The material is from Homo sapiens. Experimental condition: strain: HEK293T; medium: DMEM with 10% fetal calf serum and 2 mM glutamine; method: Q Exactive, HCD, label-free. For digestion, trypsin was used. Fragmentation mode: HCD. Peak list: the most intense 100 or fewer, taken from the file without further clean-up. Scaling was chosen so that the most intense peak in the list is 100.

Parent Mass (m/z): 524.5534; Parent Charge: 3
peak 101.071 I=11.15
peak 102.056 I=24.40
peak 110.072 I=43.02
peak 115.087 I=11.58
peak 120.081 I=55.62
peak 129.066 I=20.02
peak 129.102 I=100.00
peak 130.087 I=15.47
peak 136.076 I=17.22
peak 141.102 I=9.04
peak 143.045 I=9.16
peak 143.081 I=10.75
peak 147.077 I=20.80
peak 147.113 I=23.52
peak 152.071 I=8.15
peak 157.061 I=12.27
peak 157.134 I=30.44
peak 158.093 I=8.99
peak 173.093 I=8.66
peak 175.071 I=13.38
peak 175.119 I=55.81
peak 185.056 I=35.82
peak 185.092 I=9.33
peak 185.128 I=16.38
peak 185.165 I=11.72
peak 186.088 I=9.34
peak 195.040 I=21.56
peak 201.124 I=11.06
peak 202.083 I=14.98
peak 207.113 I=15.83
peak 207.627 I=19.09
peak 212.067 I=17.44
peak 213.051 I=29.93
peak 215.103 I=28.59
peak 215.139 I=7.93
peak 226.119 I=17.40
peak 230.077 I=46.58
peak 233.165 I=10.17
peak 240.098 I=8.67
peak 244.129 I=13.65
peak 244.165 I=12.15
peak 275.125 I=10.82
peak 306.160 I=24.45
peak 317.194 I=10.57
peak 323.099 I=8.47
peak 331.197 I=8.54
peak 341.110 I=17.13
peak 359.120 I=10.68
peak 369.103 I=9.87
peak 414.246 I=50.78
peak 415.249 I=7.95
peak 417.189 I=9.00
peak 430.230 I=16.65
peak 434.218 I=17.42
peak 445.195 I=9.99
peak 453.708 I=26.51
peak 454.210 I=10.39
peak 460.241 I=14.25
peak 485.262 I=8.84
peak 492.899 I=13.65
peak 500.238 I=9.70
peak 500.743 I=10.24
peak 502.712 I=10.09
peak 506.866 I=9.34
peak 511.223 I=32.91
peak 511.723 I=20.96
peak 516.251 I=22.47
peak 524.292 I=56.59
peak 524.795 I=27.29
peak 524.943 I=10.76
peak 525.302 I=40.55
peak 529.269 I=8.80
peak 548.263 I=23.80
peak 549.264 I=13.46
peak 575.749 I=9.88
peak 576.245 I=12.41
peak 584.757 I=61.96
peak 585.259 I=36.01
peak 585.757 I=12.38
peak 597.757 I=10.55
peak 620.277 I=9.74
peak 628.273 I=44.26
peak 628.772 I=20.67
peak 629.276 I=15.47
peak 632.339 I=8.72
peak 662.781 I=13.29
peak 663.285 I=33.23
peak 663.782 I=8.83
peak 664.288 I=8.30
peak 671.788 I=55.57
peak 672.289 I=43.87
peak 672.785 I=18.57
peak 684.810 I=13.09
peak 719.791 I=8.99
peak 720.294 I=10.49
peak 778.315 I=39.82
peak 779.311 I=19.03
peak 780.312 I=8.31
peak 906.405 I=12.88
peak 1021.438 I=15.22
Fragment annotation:
m/z 175.119: y1
m/z 306.160: y2
m/z 434.218: y3
m/z 548.263: y4
m/z 663.285: y5
m/z 778.315: y6
m/z 906.405: y7
m/z 453.708: y7²⁺
m/z 1021.438: y8
m/z 511.223: y8²⁺
m/z 584.757: y9²⁺
m/z 628.273: y10²⁺
m/z 671.788: y11²⁺
m/z 230.077: b2
m/z 158.093: y1-NH3
m/z 417.189: y3-NH3
m/z 445.195: y7-NH3²⁺
m/z 502.712: y8-NH3²⁺
m/z 575.749: y9-H2O²⁺
m/z 576.245: y9-NH3²⁺
m/z 662.781: y11-H2O²⁺
m/z 720.294: y12-NH3²⁺
m/z 212.067: b2-H2O
m/z 213.051: b2-NH3
m/z 202.083: a2
m/z 147.077: internal SS-CO
m/z 157.061: internal SS-H2O
m/z 175.071: internal SS
m/z 244.129: internal DK
m/z 101.071: imm. Q
m/z 120.081: imm. F
m/z 454.210: y7²⁺ M+1
m/z 511.723: y8²⁺ M+1
m/z 549.264: y4 M+1
m/z 585.259: y9²⁺ M+1
m/z 585.757: y9²⁺ M+2
m/z 628.772: y10²⁺ M+1
m/z 629.276: y10²⁺ M+2
m/z 664.288: y5 M+1
m/z 672.289: y11²⁺ M+1
m/z 672.785: y11²⁺ M+2
Peptide call: DNSSFDKDDNQMR
Match confidence: 99%
Monoisotopic mass: 1570.6318 Da; Mass error: +4.2 ppm; Share of listed intensity explained: 48%; Bond coverage: 11 of 12